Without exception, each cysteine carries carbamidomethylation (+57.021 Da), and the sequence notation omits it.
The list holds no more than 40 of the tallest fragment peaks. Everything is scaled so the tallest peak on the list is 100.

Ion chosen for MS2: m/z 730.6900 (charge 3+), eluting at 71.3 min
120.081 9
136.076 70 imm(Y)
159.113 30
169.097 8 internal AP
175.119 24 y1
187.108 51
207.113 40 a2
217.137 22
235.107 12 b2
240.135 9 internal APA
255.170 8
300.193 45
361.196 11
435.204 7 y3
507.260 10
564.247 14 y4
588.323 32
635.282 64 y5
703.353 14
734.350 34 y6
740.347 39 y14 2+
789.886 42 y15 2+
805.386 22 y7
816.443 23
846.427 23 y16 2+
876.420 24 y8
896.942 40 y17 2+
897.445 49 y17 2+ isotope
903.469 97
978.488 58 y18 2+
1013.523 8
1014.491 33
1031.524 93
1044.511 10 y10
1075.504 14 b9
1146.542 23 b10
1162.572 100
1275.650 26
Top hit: AYYTLVNIDAPAAAVAEMER + a sodium ion in place of a proton (+21.982 Da) (site open) (90%)
From protein: Small ribosomal subunit protein bS6 (rpsF, Q57ER2)
Organism: Brucella abortus

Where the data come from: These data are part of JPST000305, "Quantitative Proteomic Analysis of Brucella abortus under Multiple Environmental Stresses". The origin of the sample is Brucella abortus. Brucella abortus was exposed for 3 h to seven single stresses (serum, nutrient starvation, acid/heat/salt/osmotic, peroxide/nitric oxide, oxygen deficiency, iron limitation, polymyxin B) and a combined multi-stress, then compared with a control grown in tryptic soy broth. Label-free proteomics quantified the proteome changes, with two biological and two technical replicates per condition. Sample details: strain: 104-M; material: cells. Proteins were digested with trypsin. MS used: Q Exactive.